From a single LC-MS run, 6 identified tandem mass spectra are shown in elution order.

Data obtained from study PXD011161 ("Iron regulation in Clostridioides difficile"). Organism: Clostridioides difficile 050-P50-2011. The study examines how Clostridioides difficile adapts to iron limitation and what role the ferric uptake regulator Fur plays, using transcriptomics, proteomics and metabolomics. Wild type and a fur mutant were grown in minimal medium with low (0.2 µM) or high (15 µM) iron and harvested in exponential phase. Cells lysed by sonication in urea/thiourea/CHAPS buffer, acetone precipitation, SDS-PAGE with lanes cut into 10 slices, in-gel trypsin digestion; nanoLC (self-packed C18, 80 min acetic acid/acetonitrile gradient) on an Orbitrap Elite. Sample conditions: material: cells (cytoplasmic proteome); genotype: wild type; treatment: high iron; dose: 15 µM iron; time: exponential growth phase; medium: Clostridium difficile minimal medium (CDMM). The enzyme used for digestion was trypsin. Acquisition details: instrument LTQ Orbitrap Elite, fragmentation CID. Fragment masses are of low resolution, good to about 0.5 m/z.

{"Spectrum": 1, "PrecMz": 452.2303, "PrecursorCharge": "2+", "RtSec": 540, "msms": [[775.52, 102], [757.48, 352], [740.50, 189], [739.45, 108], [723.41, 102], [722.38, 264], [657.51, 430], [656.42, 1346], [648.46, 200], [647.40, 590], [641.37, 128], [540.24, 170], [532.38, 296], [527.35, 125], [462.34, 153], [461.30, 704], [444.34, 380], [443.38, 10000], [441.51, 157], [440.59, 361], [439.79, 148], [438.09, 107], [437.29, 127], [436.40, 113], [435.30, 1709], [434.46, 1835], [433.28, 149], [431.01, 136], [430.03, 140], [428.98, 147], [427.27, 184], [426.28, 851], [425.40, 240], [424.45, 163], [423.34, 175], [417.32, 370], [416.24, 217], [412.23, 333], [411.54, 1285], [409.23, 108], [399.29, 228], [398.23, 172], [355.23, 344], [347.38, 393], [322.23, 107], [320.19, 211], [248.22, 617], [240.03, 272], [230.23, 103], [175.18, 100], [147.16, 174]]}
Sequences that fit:
1) QQDANTVK | confident
Chemical formula: C36H62N12O15; Calculated monoisotopic mass: 902.4458 Da; Error: +0.3 ppm; Intensity explained: 52%
Ion assignments:
b2-NH3	240.03
y3	347.38
b3-NH3	355.23
b4-H2O	425.40
b4-NH3	426.28
b4-NH3 M+1	427.27
parent-H2O^2	443.38
y4	461.30
y4 M+1	462.34
y5	532.38
y6	647.40
y6 M+1	648.46

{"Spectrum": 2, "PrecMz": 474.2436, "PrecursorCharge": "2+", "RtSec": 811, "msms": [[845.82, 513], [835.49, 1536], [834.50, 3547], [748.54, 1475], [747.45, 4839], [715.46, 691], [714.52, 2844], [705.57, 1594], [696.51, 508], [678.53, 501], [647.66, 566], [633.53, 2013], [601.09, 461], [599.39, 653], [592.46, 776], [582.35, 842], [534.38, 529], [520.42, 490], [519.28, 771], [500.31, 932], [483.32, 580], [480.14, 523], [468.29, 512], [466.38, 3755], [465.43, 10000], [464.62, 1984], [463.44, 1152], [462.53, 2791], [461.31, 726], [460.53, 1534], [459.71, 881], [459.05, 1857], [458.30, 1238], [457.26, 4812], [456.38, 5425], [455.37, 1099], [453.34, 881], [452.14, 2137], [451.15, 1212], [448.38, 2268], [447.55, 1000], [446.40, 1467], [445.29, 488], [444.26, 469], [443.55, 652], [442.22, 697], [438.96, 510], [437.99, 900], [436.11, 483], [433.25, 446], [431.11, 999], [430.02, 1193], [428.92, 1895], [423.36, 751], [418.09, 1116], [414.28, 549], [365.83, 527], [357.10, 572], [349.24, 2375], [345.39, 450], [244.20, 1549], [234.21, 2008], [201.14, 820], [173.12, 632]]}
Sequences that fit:
1) ISNNAVDSK | confident
Chemical formula: C38H66N12O16; Calculated monoisotopic mass: 946.4720 Da; Error: +0.7 ppm; Intensity explained: 43%
Ion assignments:
a2	173.12
b2	201.14
y2	234.21
y3	349.24
y8^2	418.09
y4	448.38
parent-H2O^2	465.43
b5-NH3	483.32
b5	500.31
y5	519.28
b6-NH3	582.35
b6	599.39
y6	633.53
b7-H2O	696.51
b7	714.52
b7 M+1	715.46
y7	747.45
y7 M+1	748.54
y8	834.50
y8 M+1	835.49

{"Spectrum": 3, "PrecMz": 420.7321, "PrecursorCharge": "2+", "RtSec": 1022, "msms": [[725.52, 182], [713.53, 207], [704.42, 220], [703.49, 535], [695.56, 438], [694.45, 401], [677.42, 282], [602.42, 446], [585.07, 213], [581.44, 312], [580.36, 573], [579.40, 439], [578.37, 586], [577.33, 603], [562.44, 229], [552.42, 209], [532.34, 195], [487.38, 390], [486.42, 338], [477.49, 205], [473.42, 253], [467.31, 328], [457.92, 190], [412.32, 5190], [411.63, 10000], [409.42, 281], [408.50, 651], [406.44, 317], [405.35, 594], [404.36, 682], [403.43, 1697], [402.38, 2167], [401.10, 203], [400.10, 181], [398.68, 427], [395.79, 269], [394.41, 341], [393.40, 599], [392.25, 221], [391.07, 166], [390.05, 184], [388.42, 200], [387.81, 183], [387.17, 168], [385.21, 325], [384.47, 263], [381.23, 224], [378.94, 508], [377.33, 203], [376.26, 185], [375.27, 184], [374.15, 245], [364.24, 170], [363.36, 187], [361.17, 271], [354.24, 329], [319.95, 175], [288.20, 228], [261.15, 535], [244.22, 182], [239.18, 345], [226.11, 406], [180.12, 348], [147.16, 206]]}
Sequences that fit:
1) HTDILNK | confident
Chemical formula: C36H61N11O12; Calculated monoisotopic mass: 839.4501 Da; Error: -0.6 ppm; Intensity explained: 40%
Ion assignments:
y1	147.16
b2	239.18
y2	261.15
b3	354.24
parent-H2O^2	411.63
b4	467.31
y4	487.38
a5	552.42
b5-H2O	562.44
b5	580.36
y5	602.42
b6-NH3	677.42
b6	694.45
y6	703.49
y6 M+1	704.42

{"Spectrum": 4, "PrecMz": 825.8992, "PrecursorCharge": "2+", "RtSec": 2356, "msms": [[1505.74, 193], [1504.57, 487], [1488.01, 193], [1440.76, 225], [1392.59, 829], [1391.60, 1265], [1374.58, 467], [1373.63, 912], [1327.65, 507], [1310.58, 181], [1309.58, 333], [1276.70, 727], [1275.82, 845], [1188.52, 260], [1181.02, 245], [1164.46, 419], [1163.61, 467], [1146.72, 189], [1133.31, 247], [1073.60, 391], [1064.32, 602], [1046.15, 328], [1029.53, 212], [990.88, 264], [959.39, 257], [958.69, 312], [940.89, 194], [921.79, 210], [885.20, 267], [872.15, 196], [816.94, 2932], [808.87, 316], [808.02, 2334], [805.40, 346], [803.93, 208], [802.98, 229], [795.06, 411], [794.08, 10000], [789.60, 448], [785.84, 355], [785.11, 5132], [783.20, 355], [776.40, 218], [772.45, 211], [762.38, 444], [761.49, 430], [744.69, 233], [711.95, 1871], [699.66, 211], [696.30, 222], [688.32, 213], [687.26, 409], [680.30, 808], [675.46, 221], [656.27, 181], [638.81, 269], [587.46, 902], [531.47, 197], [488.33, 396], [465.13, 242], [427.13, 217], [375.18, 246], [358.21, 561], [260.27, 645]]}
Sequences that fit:
1) EVM[+15.9949]SDDNKEVLDIK | confident
Chemical formula: C68H115N17O28S; Calculated monoisotopic mass: 1649.7818 Da; Error: +1.2 ppm; Intensity explained: 31%
Ion assignments:
y2	260.27
y3	375.18
y4	488.33
y5	587.46
b6-H2O	675.46
y12^2	711.95
y13^2	761.49
parent-H2O^2	816.94
y8	958.69
b9	1064.32
y9	1073.60
b10	1163.61
b10 M+1	1164.46
y11	1275.82
b12-H2O	1373.63
b12	1391.60
b12 M+1	1392.59

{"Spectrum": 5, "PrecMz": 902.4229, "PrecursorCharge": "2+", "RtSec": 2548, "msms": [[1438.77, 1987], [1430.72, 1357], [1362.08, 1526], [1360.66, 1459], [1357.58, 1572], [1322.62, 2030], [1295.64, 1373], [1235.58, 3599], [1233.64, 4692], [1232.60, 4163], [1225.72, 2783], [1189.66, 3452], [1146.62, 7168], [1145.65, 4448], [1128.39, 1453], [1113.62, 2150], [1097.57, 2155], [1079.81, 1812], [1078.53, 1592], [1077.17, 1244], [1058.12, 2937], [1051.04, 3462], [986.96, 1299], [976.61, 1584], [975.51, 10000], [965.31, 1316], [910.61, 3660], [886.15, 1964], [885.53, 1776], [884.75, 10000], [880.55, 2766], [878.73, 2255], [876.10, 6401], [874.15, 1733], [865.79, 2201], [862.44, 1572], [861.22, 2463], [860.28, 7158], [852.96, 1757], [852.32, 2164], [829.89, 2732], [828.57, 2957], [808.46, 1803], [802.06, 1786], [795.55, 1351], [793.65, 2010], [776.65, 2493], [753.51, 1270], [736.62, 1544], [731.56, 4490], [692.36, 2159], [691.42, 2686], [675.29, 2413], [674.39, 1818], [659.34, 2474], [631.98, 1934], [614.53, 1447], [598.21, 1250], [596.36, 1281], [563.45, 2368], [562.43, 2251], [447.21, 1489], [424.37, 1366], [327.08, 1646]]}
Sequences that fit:
1) GIDGTQSGINGIEDGENK | confident
Chemical formula: C72H118N22O32; Calculated monoisotopic mass: 1802.8282 Da; Error: +1.7 ppm; Intensity explained: 26%
Ion assignments:
y4	447.21
y5	562.43
b7	659.34
y6	691.42
y14^2	731.56
y17^2	874.15
y9	975.51
y9 M+1	976.61
b12	1113.62
y11	1145.65
b13-NH3	1225.72
y12	1232.60
b14	1357.58
y13	1360.66

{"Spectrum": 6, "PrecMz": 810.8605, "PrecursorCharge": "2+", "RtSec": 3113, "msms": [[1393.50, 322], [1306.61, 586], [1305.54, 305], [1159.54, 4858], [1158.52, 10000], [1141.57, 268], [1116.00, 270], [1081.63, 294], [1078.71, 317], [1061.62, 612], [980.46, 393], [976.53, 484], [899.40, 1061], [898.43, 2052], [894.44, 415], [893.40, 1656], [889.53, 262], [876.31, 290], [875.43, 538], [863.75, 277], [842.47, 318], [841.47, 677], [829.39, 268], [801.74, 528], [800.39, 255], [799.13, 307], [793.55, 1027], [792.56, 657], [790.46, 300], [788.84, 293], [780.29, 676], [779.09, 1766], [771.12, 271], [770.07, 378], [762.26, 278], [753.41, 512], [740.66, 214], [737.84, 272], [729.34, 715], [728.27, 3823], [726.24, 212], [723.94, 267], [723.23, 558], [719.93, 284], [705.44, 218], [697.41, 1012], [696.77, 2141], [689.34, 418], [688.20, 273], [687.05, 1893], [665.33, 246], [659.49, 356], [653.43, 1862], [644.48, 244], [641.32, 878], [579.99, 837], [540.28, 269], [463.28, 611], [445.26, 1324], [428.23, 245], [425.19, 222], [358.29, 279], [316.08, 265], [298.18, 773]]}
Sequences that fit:
1) DLSM[+15.9949]PYGISTDYDK | confident
Chemical formula: C70H105N15O27S; Calculated monoisotopic mass: 1619.7025 Da; Error: +2.4 ppm; Intensity explained: 73%
Ion assignments:
b3-H2O	298.18
b3	316.08
y3	425.19
b4-H2O	445.26
b4	463.28
y4	540.28
y10^2	579.99
y5	641.32
y11^2	653.43
y12^2	696.77
b6-H2O	705.44
b6	723.23
y6	728.27
y6 M+1	729.34
y13^2	753.41
b7-H2O	762.26
b7	780.29
y7	841.47
y7 M+1	842.47
b8-H2O	875.43
b8-H2O M+1	876.31
b8	893.40
b8 M+1	894.44
y8	898.43
y8 M+1	899.40
b9	980.46
y9	1061.62
b10	1081.63
y10-NH3	1141.57
y10	1158.52
y10 M+1	1159.54
y11	1305.54